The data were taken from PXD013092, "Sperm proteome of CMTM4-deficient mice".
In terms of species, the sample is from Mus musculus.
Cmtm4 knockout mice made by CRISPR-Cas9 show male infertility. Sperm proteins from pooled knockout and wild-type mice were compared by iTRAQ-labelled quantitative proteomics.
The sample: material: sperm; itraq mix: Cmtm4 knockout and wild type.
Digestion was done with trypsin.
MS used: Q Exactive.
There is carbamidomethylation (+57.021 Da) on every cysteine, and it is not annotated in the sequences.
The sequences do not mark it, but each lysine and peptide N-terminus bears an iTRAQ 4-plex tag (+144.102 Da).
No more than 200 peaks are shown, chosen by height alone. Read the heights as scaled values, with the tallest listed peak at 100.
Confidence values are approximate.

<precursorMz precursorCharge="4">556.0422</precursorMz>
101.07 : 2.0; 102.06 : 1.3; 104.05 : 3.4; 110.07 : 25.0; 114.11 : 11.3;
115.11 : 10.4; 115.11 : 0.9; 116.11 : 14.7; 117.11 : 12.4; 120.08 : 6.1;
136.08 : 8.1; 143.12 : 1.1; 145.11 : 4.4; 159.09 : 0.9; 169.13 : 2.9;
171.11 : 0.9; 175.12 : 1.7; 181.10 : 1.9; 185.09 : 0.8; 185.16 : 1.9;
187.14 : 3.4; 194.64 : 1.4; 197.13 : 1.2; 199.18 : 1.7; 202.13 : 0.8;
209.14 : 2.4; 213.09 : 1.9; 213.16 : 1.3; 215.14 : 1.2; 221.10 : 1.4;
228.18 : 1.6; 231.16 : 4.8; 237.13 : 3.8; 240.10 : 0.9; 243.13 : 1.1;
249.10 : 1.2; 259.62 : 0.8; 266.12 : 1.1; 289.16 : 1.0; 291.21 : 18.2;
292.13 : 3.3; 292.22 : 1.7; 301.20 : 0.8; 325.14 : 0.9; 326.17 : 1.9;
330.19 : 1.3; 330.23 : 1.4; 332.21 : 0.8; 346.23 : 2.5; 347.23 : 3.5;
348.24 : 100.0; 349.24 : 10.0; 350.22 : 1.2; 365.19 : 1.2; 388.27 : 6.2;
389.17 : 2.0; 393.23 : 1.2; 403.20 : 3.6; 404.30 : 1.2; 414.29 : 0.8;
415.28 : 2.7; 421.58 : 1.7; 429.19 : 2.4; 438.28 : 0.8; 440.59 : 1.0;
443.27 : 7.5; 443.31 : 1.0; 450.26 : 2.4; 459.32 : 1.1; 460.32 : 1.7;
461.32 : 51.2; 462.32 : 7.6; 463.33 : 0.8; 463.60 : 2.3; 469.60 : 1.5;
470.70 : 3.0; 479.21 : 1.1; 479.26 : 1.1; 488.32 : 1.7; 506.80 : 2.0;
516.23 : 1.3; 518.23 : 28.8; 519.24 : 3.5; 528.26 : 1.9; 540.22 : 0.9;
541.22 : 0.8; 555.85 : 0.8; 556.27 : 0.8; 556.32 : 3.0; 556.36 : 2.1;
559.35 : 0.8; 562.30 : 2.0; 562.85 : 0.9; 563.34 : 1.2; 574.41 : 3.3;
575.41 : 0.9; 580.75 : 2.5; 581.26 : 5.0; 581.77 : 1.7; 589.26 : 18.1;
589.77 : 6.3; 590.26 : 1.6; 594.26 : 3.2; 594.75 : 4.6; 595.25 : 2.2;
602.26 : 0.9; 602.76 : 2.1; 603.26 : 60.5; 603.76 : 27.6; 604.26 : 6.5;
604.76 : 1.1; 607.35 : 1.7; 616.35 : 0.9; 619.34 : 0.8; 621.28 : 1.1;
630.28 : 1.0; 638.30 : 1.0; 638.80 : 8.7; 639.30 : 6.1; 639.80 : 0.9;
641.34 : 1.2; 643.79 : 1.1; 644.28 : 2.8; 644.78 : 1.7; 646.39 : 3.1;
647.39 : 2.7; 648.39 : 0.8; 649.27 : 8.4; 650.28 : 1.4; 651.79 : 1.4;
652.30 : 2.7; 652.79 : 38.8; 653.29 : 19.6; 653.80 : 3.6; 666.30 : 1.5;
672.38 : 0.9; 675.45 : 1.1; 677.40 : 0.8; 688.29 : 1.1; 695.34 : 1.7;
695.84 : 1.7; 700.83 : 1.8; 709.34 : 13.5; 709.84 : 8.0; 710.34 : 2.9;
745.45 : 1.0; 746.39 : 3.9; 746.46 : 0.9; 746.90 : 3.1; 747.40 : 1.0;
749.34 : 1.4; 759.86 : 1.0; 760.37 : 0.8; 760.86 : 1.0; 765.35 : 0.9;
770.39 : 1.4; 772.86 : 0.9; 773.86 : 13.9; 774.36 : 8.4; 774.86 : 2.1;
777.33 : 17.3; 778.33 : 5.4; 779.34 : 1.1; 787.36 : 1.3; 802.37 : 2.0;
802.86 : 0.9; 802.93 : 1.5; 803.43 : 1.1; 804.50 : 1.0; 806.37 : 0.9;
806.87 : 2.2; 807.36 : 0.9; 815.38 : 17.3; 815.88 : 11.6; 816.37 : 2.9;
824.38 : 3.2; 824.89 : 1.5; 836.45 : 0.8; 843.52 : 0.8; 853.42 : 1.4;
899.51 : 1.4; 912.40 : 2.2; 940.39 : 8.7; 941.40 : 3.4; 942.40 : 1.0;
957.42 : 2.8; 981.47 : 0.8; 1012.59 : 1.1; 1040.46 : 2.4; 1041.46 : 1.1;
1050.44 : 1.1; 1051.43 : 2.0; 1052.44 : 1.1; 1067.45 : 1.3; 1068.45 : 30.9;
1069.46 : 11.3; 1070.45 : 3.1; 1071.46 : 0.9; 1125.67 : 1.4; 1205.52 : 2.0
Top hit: GSNDMQYQHVIETLIGK (99%)
Mods: only the fixed ones; Molecular formula: C91[13C]6H157N25[15N]2O30S; Calculated mass: 2220.1452 Da; Matched intensity: 78%; Protein match: T-complex protein 1 subunit epsilon (Cct5, P80316); Residues: 497-513; Species: Mus musculus; Precursor neutral mass: 2220.140 Da; Order not shown by the fragments: none
Peak identities:
101.07	Q immonium
102.06	E immonium
104.05	M immonium
110.07	H immonium
114.11	reporter ion
115.11	reporter ion
115.11	reporter ion
116.11	reporter ion
117.11	reporter ion
136.08	Y immonium
143.12	int. IG-CO
145.11	whole tag
171.11	int. IG
185.16	int. VI-CO
187.14	int. TL-CO
197.13	int. TL-H2O
202.13	b1
209.14	int. HV-CO
213.16	int. VI
215.14	int. TL
231.16	y3++
237.13	int. HV
243.13	int. IE
266.12	int. QH
289.16	b2
291.21	y1
292.13	int. QY
292.22	y1 isotope
330.23	y2-H2O
348.24	y2
349.24	y2 isotope
350.22	int. HVI
365.19	int. QHV
403.20	b3
429.19	int. YQH
443.31	y3-H2O
461.32	y3
462.32	y3 isotope
463.33	y3 2nd isotope
479.26	int. HVIE
518.23	b4
519.24	b4 isotope
528.26	int. YQHV
574.41	y4
575.41	y4 isotope
594.26	b9-H2O++
594.75	b9-NH3++
595.25	b9-NH3++ isotope
603.26	b9++
603.76	b9++ isotope
604.26	b9++ 2nd isotope
604.76	b9++ 3rd isotope
621.28	a5
643.79	b10-H2O++
644.28	b10-NH3++
644.78	b10-NH3++ isotope
649.27	b5
650.28	b5 isotope
652.79	b10++
653.29	b10++ isotope
653.80	b10++ 2nd isotope
675.45	y5
700.83	b11-NH3++
709.34	b11++
709.84	b11++ isotope
710.34	b11++ 2nd isotope
749.34	a6
765.35	b12-NH3++
773.86	b12++
774.36	b12++ isotope
774.86	b12++ 2nd isotope
777.33	b6
778.33	b6 isotope
779.34	b6 2nd isotope
804.50	y6
815.38	b13-H2O++
815.88	b13-H2O++ isotope
816.37	b13-H2O++ 2nd isotope
824.38	b13++
824.89	b13++ isotope
912.40	a7
940.39	b7
941.40	b7 isotope
942.40	b7 2nd isotope
1040.46	a8
1041.46	a8 isotope
1050.44	b8-H2O
1051.43	b8-NH3
1068.45	b8
1069.46	b8 isotope
1070.45	b8 2nd isotope
1071.46	b8 3rd isotope
1205.52	b9